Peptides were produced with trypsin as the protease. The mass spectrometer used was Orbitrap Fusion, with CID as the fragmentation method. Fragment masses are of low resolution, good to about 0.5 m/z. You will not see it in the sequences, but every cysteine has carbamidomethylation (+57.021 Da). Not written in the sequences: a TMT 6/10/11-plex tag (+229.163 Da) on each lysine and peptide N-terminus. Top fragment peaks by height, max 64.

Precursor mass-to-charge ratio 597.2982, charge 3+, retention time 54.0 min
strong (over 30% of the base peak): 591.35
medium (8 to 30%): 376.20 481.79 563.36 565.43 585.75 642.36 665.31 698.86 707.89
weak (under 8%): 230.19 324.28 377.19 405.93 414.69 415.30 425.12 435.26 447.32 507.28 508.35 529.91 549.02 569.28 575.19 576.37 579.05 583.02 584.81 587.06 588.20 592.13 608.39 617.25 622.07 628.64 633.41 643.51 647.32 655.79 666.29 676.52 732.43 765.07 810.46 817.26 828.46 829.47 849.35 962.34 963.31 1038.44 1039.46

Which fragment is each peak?
376.20 y1 | 507.28 y2 | 665.31 y4 | 828.46 y5 | 414.69 y5^2+ | 849.35 b5 | 962.34 b6 | 481.79 b6^2+ | 563.36 b7^2+ | 642.36 b9^2+ | 707.89 b10^2+ | 647.32 y4-18 | 810.46 y5-18 | 633.41 b9-18^2+ | 698.86 b10-18^2+ | 591.35 p-18^3+ | 377.19 y1 isotope | 508.35 y2 isotope | 666.29 y4 isotope | 829.47 y5 isotope | 963.31 b6 isotope

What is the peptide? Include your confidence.
ACNCNLYGTMK
Confidence: confident, 99%
Lower-ranked matches: nothing close

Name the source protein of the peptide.
Laminin subunit gamma-1 (LAMC1, P11047), residues 883 to 893.

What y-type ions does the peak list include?
y1, y2, y4 and y5.

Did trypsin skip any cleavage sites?
Missed sites: 0.